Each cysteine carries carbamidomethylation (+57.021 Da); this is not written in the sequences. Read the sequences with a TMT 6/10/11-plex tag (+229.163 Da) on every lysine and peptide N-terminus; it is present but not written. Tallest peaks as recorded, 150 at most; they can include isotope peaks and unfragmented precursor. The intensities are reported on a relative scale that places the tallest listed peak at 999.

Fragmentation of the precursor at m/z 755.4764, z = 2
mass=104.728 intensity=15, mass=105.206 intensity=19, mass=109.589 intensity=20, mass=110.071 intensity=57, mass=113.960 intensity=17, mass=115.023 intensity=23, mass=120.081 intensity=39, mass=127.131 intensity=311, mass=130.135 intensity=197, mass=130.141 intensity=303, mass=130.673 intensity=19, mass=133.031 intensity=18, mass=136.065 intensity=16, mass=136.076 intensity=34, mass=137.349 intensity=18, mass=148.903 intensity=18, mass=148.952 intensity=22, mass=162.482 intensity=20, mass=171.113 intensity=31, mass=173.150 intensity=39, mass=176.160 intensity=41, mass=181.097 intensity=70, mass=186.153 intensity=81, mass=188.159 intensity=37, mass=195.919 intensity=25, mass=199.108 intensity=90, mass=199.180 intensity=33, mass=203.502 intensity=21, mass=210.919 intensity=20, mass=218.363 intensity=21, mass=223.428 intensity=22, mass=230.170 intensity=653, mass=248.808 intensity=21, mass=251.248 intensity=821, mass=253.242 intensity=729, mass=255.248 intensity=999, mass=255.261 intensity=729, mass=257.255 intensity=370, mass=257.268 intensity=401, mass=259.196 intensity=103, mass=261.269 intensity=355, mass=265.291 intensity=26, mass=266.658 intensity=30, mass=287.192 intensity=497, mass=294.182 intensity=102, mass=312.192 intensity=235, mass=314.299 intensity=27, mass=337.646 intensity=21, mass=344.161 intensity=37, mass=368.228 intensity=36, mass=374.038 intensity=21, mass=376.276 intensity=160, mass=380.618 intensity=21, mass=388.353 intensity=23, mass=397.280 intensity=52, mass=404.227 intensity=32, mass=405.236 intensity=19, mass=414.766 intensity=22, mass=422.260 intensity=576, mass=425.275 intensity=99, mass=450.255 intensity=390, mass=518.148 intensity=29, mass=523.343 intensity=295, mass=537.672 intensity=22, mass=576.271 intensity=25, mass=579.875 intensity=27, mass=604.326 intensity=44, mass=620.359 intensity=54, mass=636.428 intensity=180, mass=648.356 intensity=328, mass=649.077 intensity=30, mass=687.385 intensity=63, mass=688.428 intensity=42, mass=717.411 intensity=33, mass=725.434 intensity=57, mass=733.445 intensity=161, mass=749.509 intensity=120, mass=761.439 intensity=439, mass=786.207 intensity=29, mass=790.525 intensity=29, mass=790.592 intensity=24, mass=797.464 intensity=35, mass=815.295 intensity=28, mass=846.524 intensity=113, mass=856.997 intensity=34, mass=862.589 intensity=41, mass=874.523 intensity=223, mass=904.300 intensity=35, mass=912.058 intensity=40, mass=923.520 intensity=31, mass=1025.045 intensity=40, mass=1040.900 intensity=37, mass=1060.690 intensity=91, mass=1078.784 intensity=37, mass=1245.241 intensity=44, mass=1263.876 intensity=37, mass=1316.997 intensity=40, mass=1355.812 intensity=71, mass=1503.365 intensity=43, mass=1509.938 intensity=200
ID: GYPTLIIFK
Estimated confidence: 99%
Precursor mass error: +0.7 ppm
Intensity explained: 47%
Backbone bonds with an ion: 7 of 8
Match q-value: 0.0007
Taxon: Cyprinodon variegatus
Residues the ladder does not order: P3-T4
Fragment matches:
* 376.276 = y1
* 523.343 = y2
* 636.428 = y3
* 749.509 = y4
* 862.589 = y5
* 1060.690 = y7
* 287.192 = b1
* 450.255 = b2
* 648.356 = b4
* 761.439 = b5
* 874.523 = b6
* 259.196 = a1
* 422.260 = a2
* 620.359 = a4
* 733.445 = a5
* 846.524 = a6
* 1509.938 = prec
* 294.182 = int. PTL-H2O
* 312.192 = int. PTL
* 425.275 = int. PTLI
* 120.081 = imm F
* 136.076 = imm Y
* 230.170 = whole tag
* 127.131 = tag reporter
* 130.135 = tag reporter
* 130.141 = tag reporter

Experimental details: The analysed material came from Cyprinodon variegatus. Sample conditions: run type: fraction series; material: liver; sex: male; TMT mix: 5 ethinyl estradiol 100 ng/L pools and 5 solvent control (DMSO) pools; time: 7 days exposure. Proteins were proteolysed with trypsin. MS used: LTQ Orbitrap Elite.